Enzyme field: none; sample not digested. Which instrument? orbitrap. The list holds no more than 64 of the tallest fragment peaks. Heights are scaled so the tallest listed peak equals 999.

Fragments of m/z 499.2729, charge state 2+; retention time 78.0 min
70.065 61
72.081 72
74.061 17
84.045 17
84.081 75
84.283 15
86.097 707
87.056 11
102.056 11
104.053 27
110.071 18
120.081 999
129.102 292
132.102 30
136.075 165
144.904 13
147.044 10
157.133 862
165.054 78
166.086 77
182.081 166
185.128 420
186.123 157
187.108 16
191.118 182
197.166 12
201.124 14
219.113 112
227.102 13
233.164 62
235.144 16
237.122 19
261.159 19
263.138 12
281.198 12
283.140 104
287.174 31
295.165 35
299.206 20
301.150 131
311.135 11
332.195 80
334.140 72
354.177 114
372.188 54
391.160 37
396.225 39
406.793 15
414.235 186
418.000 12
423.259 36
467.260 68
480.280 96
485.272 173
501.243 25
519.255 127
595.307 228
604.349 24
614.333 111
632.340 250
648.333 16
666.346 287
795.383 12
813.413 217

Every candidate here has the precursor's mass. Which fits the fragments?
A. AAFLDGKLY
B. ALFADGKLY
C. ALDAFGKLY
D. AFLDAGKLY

B. Series b and y, matched ions: 5 for A, 9 for B, 6 for C and 7 for D.

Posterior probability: 99%
Explained peaks: immonium K-NH3 = 84.081, immonium L/I = 86.097, immonium F = 120.081, immonium Y = 136.075, a2 = 157.133, y1 = 182.081, b2 = 185.128, internal GK = 186.123, internal FA-CO = 191.118, internal FA = 219.113, internal LF-CO = 233.164, internal LF = 261.159, y2 = 295.165, internal GKL = 299.206, internal DGK = 301.150, b3 = 332.195, internal FAD = 334.140, internal ADGK = 372.188, internal FADG = 391.160, internal DGKL = 414.235, y3 = 423.259, y4 = 480.280, y5 = 595.307, y6-H2O = 648.333, y6 = 666.346, y7 = 813.413